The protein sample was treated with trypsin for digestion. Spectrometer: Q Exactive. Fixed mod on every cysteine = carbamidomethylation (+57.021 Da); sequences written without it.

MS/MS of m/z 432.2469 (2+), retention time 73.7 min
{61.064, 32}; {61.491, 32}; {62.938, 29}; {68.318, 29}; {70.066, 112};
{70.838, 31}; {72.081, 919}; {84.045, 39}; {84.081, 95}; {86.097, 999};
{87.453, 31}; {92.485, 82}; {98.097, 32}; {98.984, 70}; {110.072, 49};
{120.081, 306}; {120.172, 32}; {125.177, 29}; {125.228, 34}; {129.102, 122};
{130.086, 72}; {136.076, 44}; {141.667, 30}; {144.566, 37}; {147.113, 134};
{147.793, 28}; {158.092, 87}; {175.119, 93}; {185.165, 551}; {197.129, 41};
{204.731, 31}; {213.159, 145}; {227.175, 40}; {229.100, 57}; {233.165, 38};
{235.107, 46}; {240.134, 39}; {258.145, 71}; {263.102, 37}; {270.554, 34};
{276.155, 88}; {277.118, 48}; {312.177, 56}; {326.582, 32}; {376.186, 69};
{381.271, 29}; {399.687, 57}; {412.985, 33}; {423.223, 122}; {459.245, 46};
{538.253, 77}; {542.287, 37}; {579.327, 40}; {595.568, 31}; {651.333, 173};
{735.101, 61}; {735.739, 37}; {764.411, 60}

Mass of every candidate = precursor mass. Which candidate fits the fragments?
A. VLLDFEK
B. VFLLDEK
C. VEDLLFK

A fits best.

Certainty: near certain, 99%
Assigned peaks:
* 86.097 = imm. L/I
* 72.081 = imm. V
* 185.165 = a2
* 120.081 = imm. F
* 651.333 = y5
* 213.159 = b2
* 147.113 = y1
* 423.223 = y3
* 129.102 = y1-H2O
* 84.081 = imm. K-NH3
* 276.155 = y2
* 538.253 = y4
* 130.086 = y1-NH3
* 258.145 = y2-H2O
* 376.186 = int LDF
* 764.411 = y6
* 277.118 = int FE
* 235.107 = int DF-CO
* 227.175 = int LL
* 84.045 = imm. E-H2O
* 263.102 = int DF